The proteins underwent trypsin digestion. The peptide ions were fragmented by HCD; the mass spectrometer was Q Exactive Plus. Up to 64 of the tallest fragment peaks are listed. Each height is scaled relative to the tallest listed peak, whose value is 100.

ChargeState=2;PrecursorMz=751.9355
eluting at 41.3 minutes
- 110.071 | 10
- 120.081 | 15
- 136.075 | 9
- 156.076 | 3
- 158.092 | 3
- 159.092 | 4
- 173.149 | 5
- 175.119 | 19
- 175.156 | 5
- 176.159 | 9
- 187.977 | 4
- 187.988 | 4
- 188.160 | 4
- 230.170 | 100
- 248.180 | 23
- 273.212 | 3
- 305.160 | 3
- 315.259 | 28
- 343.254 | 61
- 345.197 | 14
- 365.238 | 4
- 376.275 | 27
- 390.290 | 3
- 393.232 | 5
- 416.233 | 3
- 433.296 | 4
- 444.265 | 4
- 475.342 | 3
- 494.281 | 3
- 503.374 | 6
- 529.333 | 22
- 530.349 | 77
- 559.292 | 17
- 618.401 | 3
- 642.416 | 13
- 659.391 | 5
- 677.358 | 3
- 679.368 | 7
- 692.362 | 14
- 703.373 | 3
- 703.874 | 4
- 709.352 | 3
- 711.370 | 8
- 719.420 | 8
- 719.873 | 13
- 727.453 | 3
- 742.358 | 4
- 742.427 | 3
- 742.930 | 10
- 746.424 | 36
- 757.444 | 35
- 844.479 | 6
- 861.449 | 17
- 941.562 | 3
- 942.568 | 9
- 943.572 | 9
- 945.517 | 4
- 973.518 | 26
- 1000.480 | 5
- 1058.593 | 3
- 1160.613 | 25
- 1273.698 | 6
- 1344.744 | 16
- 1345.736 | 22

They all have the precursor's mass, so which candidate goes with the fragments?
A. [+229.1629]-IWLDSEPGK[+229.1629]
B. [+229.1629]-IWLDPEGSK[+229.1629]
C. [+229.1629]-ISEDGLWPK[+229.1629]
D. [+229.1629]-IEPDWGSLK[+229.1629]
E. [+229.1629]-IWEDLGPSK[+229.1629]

A, peptide [+229.1629]-IWLDSEPGK[+229.1629].

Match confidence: secure
Fragment assignments:
m/z 230.170: tag ion
m/z 530.349: y3
m/z 343.254: b1
m/z 746.424: y5
m/z 757.444: b4
m/z 315.259: a1
m/z 376.275: y1
m/z 973.518: b6
m/z 1160.613: y8
m/z 529.333: b2
m/z 861.449: y6
m/z 642.416: b3
m/z 742.930: p-H2O^2+
m/z 844.479: b5
m/z 659.391: y4
m/z 433.296: y2
m/z 945.517: a6
m/z 159.092: immonium W